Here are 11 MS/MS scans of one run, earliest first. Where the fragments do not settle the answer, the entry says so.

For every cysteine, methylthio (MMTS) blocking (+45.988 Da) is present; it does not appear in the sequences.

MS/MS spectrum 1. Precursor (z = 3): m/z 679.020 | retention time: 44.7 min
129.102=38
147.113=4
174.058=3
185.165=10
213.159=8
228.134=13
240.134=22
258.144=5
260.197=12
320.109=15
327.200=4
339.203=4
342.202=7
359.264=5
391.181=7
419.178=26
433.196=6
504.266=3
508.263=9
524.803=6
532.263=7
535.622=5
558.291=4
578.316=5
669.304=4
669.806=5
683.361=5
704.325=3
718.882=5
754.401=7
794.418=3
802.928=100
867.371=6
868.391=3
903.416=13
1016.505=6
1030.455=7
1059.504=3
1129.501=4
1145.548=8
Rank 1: [Acetyl]-MEKPAASTEPQGPRPALGR
Assignment confidence: 0.90
Calculated monoisotopic mass: 2034.0317 Da; Bond coverage: 7 of 18; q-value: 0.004; Residues whose order the peaks leave open: S7-E9, P10-R19
Interpreted peaks: 802.93 = y16^2, 240.13 = internal PAA, 754.40 = y15^2, 524.80 = y10^2, 683.36 = y13^2, 535.62 = y16^3, 578.32 = y17^3, 718.88 = y14^2, 339.20 = internal PALG, 174.06 = b1, 794.42 = y16-NH3^2

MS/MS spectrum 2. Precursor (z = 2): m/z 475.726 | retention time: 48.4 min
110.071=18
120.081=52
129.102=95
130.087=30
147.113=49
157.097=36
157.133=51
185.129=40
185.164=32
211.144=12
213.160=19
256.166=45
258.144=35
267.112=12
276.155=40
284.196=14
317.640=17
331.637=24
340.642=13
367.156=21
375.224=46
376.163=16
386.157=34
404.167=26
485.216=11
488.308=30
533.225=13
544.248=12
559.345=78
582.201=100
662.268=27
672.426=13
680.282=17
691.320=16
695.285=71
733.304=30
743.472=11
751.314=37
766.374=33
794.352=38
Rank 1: GVVLGGCGDK
Assignment confidence: 0.90
Calculated monoisotopic mass: 949.4361 Da; Bond coverage: 4 of 9; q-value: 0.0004; Residues whose order the peaks leave open: G1-V2, G5-D9
Interpreted peaks: 582.20 = y6, 129.10 = a2, 695.29 = y7, 147.11 = y1, 256.17 = b3, 794.35 = y8, 157.10 = b2, 130.09 = y1-NH3
Probably mixed in: EHHFEAIALVEK/3 at m/z 474.92, with 276.16 = y2, 375.22 = y3, 404.17 = b3, 488.31 = y4, 559.35 = y5, 672.43 = y6, 680.28 = b5, 751.31 = b6

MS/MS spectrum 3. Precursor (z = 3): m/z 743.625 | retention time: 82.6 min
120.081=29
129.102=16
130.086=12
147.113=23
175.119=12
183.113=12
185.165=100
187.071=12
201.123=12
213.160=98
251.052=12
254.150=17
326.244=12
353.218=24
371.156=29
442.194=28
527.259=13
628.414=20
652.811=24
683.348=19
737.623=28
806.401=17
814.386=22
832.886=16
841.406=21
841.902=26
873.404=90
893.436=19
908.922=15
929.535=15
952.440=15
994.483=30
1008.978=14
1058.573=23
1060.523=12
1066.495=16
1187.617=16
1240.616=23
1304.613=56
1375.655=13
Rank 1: ECCHGDLLECADDRAELAK
Assignment confidence: 0.60
Interpreted peaks: 737.62 = parent-H2O^3, 147.11 = y1, 129.10 = y1-H2O, 832.89 = y15^2, 251.05 = a2, 201.12 = y2-NH3, 130.09 = y1-NH3

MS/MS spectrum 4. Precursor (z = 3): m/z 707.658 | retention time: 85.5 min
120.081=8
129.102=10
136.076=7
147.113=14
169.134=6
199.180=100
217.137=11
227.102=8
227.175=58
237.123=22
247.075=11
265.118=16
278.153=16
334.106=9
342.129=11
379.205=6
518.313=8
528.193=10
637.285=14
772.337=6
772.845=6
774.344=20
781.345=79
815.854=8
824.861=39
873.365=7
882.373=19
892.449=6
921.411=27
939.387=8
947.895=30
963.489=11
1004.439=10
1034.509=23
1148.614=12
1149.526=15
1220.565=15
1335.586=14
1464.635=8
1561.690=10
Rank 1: ILMDSPEDADIFHTEEMK
Assignment confidence: 0.99
Calculated monoisotopic mass: 2119.9442 Da; Bond coverage: 14 of 17; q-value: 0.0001; Residues whose order the peaks leave open: D10-I11, T14-E16
Interpreted peaks: 199.18 = a2, 781.35 = y13^2, 227.18 = b2, 824.86 = y14^2, 947.90 = y16^2, 921.41 = y7, 774.34 = y6, 882.37 = y15^2, 278.15 = y2, 1149.53 = y9, 1220.57 = y10, 1335.59 = y11, 637.29 = y5, 147.11 = y1, 247.08 = internal MD, 342.13 = internal PED, 1561.69 = y13, 129.10 = y1-H2O, 1004.44 = y17^2, 528.19 = internal PEDAD, 334.11 = internal MDS, 1464.64 = y12, 939.39 = y16-NH3^2, 815.85 = y14-H2O^2, 120.08 = imm F, 227.10 = internal PE, 873.37 = y15-H2O^2, 772.85 = y13-H2O^2+i, 772.34 = y13-H2O^2

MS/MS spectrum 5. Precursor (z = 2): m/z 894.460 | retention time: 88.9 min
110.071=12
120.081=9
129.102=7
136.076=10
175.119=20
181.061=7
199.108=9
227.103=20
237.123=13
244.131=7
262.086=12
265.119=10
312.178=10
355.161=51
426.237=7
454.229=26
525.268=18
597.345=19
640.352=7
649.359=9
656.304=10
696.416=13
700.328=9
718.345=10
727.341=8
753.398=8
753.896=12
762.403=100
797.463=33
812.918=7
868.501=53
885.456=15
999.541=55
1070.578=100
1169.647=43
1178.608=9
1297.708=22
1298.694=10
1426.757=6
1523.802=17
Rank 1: YTPEQVAMATVTALHR
Assignment confidence: 0.99
Calculated monoisotopic mass: 1786.9036 Da; Bond coverage: 12 of 15; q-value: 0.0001; Residues whose order the peaks leave open: Y1-T2, T12-L14
Interpreted peaks: 762.40 = y14^2, 1070.58 = y10, 999.54 = y9, 868.50 = y8, 355.16 = internal PEQ, 1169.65 = y11, 797.46 = y7, 454.23 = internal PEQV, 1297.71 = y12, 227.10 = internal PE, 175.12 = y1, 597.35 = y5, 525.27 = internal PEQVA, 1523.80 = y14, 885.46 = parent-H2O^2, 696.42 = y6, 237.12 = a2, 110.07 = imm H, 753.90 = y14-NH3^2, 136.08 = imm Y, 312.18 = y2, 718.35 = b6, 265.12 = b2, 656.30 = internal PEQVAM, 649.36 = y12^2, 700.33 = b6-H2O, 199.11 = internal TP, 753.40 = y14-H2O^2, 426.24 = y8-NH3^2, 640.35 = y12-H2O^2, 1426.76 = y13

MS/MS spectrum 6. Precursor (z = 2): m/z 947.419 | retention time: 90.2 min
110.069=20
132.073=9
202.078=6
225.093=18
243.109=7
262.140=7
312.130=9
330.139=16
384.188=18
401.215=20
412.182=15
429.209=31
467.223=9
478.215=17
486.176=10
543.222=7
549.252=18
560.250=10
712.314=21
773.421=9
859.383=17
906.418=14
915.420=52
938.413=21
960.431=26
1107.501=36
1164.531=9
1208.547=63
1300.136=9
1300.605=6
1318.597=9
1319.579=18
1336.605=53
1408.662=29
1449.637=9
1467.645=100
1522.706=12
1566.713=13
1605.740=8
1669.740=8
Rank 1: HSM[Oxidation]NPFCEIAVEEAVR
Assignment confidence: 0.90
Calculated monoisotopic mass: 1892.8219 Da; Bond coverage: 5 of 15; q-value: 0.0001; Residues whose order the peaks leave open: H1-S2, P5-F6, C7-I9, A10-R16
Interpreted peaks: 915.42 = parent-CH4SO^2, 1408.66 = y12, 938.41 = parent-H2O^2, 1522.71 = y13, 486.18 = b4, 1164.53 = y10, 773.42 = y7, 1669.74 = y14, 1605.74 = y14-CH4SO

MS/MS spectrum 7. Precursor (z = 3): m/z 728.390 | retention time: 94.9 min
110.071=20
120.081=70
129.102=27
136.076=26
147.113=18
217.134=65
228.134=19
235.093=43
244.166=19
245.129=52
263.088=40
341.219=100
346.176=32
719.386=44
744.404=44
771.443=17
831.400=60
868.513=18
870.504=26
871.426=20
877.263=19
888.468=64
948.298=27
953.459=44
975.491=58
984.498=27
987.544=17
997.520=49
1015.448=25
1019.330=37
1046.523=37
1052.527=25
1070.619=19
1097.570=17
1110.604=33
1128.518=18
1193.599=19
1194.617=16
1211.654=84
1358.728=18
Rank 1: MRYVASYLLAALGGNSNPSAK
Assignment confidence: 0.65
Interpreted peaks: 831.40 = y9, 997.52 = y11-H2O, 129.10 = y1-H2O, 984.50 = b8, 136.08 = imm Y, 871.43 = b7, 147.11 = y1, 1097.57 = b9

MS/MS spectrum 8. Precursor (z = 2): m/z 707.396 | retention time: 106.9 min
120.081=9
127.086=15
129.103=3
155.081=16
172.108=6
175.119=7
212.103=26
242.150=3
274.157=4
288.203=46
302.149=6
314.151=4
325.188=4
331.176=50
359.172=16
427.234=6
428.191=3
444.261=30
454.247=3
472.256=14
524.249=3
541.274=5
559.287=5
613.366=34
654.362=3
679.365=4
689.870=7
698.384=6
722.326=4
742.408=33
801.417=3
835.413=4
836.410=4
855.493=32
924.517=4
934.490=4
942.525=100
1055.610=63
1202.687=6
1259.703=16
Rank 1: GPGFLSIEPLDLR
Assignment confidence: 0.99
Calculated monoisotopic mass: 1412.7664 Da; Bond coverage: 9 of 12; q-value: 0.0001; Residues whose order the peaks leave open: G1-P2, P9-D11
Interpreted peaks: 942.53 = y8, 1055.61 = y9, 331.18 = a4, 288.20 = y2, 613.37 = y5, 742.41 = y6, 855.49 = y7, 444.26 = a5, 212.10 = b3, 155.08 = b2, 1259.70 = y11, 359.17 = b4, 127.09 = a2, 472.26 = b5, 120.08 = imm F, 175.12 = y1, 698.38 = parent-H2O^2, 302.15 = internal PGF, 1202.69 = y10, 541.27 = b6-H2O, 559.29 = b6, 924.52 = y8-H2O, 654.36 = b7-H2O, 801.42 = b8, 454.25 = b5-H2O

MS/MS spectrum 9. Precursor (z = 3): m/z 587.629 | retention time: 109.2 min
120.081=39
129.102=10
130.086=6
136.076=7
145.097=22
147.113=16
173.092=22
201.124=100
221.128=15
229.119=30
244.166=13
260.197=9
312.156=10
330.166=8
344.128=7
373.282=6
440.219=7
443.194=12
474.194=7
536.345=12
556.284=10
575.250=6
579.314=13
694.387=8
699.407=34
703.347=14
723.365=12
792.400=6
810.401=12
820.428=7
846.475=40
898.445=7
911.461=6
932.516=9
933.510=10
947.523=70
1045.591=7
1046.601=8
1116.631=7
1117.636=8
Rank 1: DPMVIFFTSGTTGYPK
Assignment confidence: 0.99
Calculated monoisotopic mass: 1759.8491 Da; Bond coverage: 9 of 15; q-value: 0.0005; Residues whose order the peaks leave open: D1-M3, G10-Y14
Interpreted peaks: 120.08 = imm F, 147.11 = y1, 703.35 = b6, 244.17 = y2, 810.40 = y8, 443.19 = b4, 723.37 = y7, 556.28 = b5, 129.10 = y1-H2O, 344.13 = b3, 136.08 = imm Y, 130.09 = y1-NH3, 911.46 = y9, 792.40 = y8-H2O

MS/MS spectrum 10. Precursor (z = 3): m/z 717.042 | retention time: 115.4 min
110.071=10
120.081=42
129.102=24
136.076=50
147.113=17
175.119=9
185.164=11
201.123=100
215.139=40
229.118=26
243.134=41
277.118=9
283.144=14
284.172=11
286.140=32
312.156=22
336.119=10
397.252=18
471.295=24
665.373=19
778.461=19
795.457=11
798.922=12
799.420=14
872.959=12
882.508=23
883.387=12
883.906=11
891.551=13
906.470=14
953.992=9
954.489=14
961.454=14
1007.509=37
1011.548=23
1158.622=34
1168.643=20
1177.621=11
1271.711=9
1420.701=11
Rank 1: LEYFEEAVNYLLGHPQVK
Assignment confidence: 0.90
Calculated monoisotopic mass: 2148.0892 Da; Bond coverage: 8 of 17; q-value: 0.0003; Residues whose order the peaks leave open: L1-E2, Y3-F4, E5-V8, N9-Y10, G13-H14, P15-V17
Interpreted peaks: 136.08 = imm Y, 120.08 = imm F, 243.13 = b2, 215.14 = a2, 471.30 = y4, 129.10 = y1-H2O, 1168.64 = y10, 778.46 = y7, 665.37 = y6, 147.11 = y1, 954.49 = y16^2+i, 799.42 = y14^2+i, 891.55 = y8, 798.92 = y14^2, 110.07 = imm H, 953.99 = y16^2

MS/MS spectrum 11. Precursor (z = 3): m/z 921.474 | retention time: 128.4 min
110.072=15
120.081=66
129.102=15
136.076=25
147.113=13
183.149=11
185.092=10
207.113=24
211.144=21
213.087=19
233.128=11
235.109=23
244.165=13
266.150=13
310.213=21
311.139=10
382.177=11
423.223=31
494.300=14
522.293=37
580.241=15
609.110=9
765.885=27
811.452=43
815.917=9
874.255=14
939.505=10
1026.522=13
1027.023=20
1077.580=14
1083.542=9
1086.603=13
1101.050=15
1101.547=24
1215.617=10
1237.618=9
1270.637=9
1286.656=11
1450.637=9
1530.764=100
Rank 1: SFFSELPDPLVPYSMQIDLVEAHK
Assignment confidence: 0.90
Calculated monoisotopic mass: 2761.3673 Da; Bond coverage: 6 of 23; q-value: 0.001; Residues whose order the peaks leave open: S1-F2, S4-L6, P7-V11, P12-Y13, S14-H23
Interpreted peaks: 1530.76 = y13, 120.08 = imm F, 522.29 = internal PDPLV, 423.22 = internal LPDP, 765.89 = y13^2, 136.08 = imm Y, 207.11 = a2, 235.11 = b2, 211.14 = internal LP, 310.21 = internal PLV, 1027.02 = y18^2+i, 213.09 = internal PD, 580.24 = b5-H2O, 129.10 = y1-H2O, 110.07 = imm H, 147.11 = y1, 1026.52 = y18^2, 382.18 = b3, 183.15 = internal LP-CO, 185.09 = internal PD-CO, 1270.64 = y11

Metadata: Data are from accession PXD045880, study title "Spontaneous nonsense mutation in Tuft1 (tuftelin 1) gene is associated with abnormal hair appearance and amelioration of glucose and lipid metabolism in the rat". organism=Rattus norvegicus. Recorded for this sample: strain: BXH6 recombinant inbred; material: liver; genotype: wild type. The protein sample was treated with trypsin for digestion. Setup: Orbitrap Exploris 480, HCD.